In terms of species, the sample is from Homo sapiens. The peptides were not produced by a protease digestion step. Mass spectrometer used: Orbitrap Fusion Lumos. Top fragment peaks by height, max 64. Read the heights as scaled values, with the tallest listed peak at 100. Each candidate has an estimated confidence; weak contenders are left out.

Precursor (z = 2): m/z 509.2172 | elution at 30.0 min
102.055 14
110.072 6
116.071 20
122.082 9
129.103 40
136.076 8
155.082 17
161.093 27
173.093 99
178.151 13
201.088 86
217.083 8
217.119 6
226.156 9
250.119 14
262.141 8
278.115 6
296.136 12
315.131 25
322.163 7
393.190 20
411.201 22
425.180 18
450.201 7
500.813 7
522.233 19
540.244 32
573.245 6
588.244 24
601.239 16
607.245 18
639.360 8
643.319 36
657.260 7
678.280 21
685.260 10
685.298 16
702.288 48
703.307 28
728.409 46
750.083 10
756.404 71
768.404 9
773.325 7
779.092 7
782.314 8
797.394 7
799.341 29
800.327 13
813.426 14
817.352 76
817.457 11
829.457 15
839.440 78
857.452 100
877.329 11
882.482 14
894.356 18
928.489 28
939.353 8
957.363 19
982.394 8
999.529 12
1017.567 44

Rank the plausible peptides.
1. AENYEGHTP - 0.99

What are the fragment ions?
  102.055 Imm-E
  110.072 Imm-H
  116.071 y_1
  136.076 Imm-Y
  173.093 a_2
  201.088 b_2
  217.119 y_2
  296.136 int. GHT
  315.131 b_3
  393.190 y_4-H2O
  411.201 y_4
  425.180 int. EGHT
  522.233 y_5-H2O
  540.244 y_5
  607.245 b_5
  685.298 y_6-H2O
  703.307 y_6
  799.341 y_7-H2O
  800.327 y_7-NH3
  817.352 y_7

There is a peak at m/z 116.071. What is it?
The signal at m/z 116.071 corresponds to y_1, namely the last residue (P), charge 1+.

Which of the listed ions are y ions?
y1, y2, y4, y5, y6 and y7.